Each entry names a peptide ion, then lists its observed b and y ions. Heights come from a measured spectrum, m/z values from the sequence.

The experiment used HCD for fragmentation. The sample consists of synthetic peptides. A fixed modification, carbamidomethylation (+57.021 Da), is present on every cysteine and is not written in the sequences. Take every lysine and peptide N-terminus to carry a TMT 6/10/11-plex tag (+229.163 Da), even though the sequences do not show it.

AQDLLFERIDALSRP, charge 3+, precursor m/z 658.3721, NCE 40
116.0706 : 22 "y1";
272.1717 : 4 "y2";
301.2073 : 15 "b1";
359.2037 : 6 "y3";
429.2659 : 13 "b2";
464.2722 : 13 "y8²⁺";
528.7935 : 3 "y9²⁺";
543.3250 : 58 "y5";
544.2928 : 100 "b3";
601.8402 : 12 "b8²⁺";
602.3276 : 12 "y10²⁺";
657.3769 : 49 "b4";
658.8697 : 8 "y11²⁺";
715.4117 : 36 "y12²⁺";
715.8957 : 82 "b10²⁺";
751.4142 : 18 "b11²⁺";
770.4610 : 41 "b5";
771.4359 : 27 "y7";
772.9252 : 5 "y13²⁺";
807.9563 : 8 "b12²⁺";
836.9545 : 5 "y14²⁺";
851.4723 : 13 "b13²⁺";
917.5294 : 10 "b6";
1046.5720 : 8 "b7";
1202.6731 : 2 "b8";
1203.6481 : 2 "y10"

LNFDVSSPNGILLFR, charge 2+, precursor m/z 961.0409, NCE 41
175.1190 : 57 "y1";
322.1874 : 13 "y2";
343.2543 : 54 "b1";
435.2714 : 11 "y3";
457.2972 : 47 "b2";
548.3555 : 11 "y4";
604.3656 : 13 "b3";
661.4396 : 4 "y5";
719.3926 : 100 "b4";
818.4610 : 28 "b5";
832.5040 : 3 "y7";
905.4930 : 23 "b6";
929.5567 : 24 "y8";
992.5250 : 29 "b7";
1016.5887 : 11 "y9";
1103.6207 : 19 "y10";
1202.6892 : 40 "y11";
1260.6422 : 12 "b10";
1317.7162 : 9 "y12";
1373.7262 : 3 "b11";
1464.7845 : 5 "y13";
1578.8275 : 8 "y14";
1746.9628 : 3 "b14"

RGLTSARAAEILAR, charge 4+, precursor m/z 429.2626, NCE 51
175.1190 : 100 "y1";
193.6393 : 12 "b1²⁺";
222.1500 : 6 "b2²⁺";
246.1561 : 26 "y2";
278.6920 : 1 "b3²⁺";
324.5364 : 11 "b7³⁺";
329.2159 : 3 "b4²⁺";
348.2155 : 3 "b8³⁺";
359.2401 : 36 "y3";
371.8945 : 4 "b9³⁺";
372.7319 : 16 "b5²⁺";
386.2713 : 4 "b1";
408.2505 : 9 "b6²⁺";
414.9087 : 8 "b10³⁺";
472.3242 : 17 "y4";
485.7932 : 1 "y9²⁺";
486.3010 : 6 "b7²⁺";
521.8196 : 2 "b8²⁺";
529.3093 : 5 "y10²⁺";
556.3768 : 1 "b3";
557.3381 : 2 "b9²⁺";
601.3668 : 7 "y5";
621.8594 : 4 "b10²⁺";
664.8859 : 1 "y13²⁺";
672.4039 : 7 "y6";
743.4410 : 8 "y7";
744.4565 : 6 "b5";
770.4620 : 2 "b13²⁺";
815.4937 : 4 "b6"

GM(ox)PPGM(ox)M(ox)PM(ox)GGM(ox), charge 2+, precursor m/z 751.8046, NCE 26
166.0532 : 6 "y1";
223.0747 : 4 "y2";
280.0962 : 10 "y3";
287.1917 : 2 "b1";
427.1316 : 2 "y4";
434.2271 : 43 "b2";
524.1843 : 73 "y5";
531.2798 : 4 "b3";
671.2197 : 11 "y6";
685.3541 : 5 "b5";
818.2551 : 2 "y7";
832.3895 : 28 "b6";
875.2766 : 1 "y8";
972.3293 : 4 "y9";
979.4249 : 100 "b7";
1069.3821 : 25 "y10";
1223.5131 : 12 "b9";
1280.5345 : 2 "b10";
1337.5559 : 2 "b11"

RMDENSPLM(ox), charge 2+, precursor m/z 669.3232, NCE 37
166.0532 : 88 "y1";
279.1373 : 31 "y2";
376.1901 : 42 "y3";
381.1943 : 26 "b4²⁺";
386.2713 : 18 "b1";
438.2158 : 50 "b5²⁺";
463.2221 : 9 "y4";
481.7318 : 96 "b6²⁺";
530.2582 : 100 "b7²⁺";
586.8002 : 56 "b8²⁺";
632.3387 : 68 "b3";
761.3813 : 23 "b4";
875.4243 : 48 "b5";
962.4563 : 62 "b6";
1059.5090 : 5 "b7";
1172.5931 : 9 "b8"

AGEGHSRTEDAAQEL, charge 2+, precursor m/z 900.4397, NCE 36
132.1019 : 4 "y1";
261.1445 : 2 "y2";
301.2073 : 12 "b1";
358.2288 : 4 "b2";
389.2031 : 2 "y3";
462.7461 : 5 "b7²⁺";
487.2714 : 17 "b3";
544.2928 : 8 "b4";
560.2675 : 2 "y10²⁺";
577.7912 : 12 "b9²⁺";
635.3047 : 100 "b10²⁺";
670.8232 : 12 "b11²⁺";
681.3517 : 9 "b5";
706.3418 : 24 "b12²⁺";
768.3838 : 3 "b6";
770.3711 : 37 "b13²⁺";
834.8924 : 38 "b14²⁺";
1032.4956 : 2 "y9";
1119.5277 : 4 "y10";
1154.5752 : 2 "b9";
1269.6021 : 6 "b10";
1313.6080 : 9 "y12";
1340.6393 : 3 "b11";
1411.6764 : 6 "b12";
1499.6721 : 5 "y14"

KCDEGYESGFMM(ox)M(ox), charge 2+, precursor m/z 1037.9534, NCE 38
166.0532 : 43 "y1";
313.0887 : 27 "y2";
444.1291 : 11 "y3";
587.4281 : 30 "b1";
606.3102 : 23 "b6²⁺";
670.8315 : 56 "b7²⁺";
714.3475 : 46 "b8²⁺";
742.8582 : 100 "b9²⁺";
747.4587 : 4 "b2";
816.3925 : 49 "b10²⁺";
862.4857 : 44 "b3";
881.9127 : 6 "b11²⁺";
991.5283 : 10 "b4";
1048.5498 : 13 "b5";
1211.6130 : 13 "b6";
1340.6556 : 15 "b7";
1427.6877 : 9 "b8";
1484.7091 : 8 "b9";
1631.7776 : 6 "b10"

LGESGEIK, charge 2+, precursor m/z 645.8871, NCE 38
343.2543 : 44 "b1";
376.2757 : 100 "y1";
400.2757 : 17 "b2";
489.3598 : 46 "y2";
529.3184 : 40 "b3";
616.3503 : 16 "b4";
618.4024 : 5 "y3";
673.3718 : 10 "b5";
675.4238 : 19 "y4";
762.4559 : 29 "y5";
802.4144 : 49 "b6";
891.4985 : 7 "y6";
915.4985 : 16 "b7";
948.5200 : 46 "y7"